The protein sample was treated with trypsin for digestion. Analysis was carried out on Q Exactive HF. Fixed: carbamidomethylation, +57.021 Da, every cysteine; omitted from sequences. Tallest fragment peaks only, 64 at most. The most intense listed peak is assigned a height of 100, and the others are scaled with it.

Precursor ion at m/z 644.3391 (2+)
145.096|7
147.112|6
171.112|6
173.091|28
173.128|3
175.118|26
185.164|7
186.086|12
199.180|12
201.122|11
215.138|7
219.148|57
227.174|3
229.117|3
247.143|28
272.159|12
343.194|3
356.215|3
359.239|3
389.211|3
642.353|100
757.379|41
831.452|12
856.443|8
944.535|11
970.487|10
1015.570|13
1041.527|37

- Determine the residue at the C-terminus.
  Residue: arginine (R).

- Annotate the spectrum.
  y6	642.353
a2	219.148
y7	757.379
y10	1041.527
b2	247.143
y1	175.118
internal-AN	186.086
internal-DL-CO	201.122
y9	970.487
y8	856.443
internal-VA	171.112
internal-DL	229.117
y3	359.239

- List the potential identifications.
  FVANVDPADLAR, probability 0.99